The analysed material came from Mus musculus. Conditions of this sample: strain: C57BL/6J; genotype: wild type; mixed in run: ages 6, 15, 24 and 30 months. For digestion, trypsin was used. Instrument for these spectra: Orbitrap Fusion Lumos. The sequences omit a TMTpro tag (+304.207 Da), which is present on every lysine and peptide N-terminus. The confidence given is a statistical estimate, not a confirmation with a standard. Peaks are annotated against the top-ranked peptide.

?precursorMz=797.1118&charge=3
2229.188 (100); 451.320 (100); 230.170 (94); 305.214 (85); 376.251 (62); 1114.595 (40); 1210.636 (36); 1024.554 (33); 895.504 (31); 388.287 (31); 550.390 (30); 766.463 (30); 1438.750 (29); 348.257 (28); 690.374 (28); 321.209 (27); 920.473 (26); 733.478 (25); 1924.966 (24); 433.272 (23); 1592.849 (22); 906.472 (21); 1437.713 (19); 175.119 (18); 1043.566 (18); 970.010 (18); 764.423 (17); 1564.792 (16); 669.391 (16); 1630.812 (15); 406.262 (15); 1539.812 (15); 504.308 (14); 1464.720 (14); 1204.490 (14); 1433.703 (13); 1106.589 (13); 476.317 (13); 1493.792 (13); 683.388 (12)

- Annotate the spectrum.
  451.320 y1+; 305.214 tag ion; 376.251 b1+; 1210.636 y7+; 1024.554 y6+; 895.504 y5+; 550.390 y2+; 766.463 y4+; 348.257 a1+; 690.374 b5+; 920.473 b12++; 433.272 b2+; 970.010 b13++; 504.308 b3+; 476.317 a3+; 683.388 b8++

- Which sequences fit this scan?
  AGAGEGKWEESEVK, firm, 99%

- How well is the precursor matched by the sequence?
  The calculated value is m/z 797.1108, and the resulting error is +1.2 ppm.

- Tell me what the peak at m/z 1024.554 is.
  m/z 1024.554 is y6+: the last 6 residues (EESEVK), charge 1+.

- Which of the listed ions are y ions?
  y1, y2, y4, y5, y6 and y7.

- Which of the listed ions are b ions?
  b1, b2, b3, b5, b8, b12 and b13.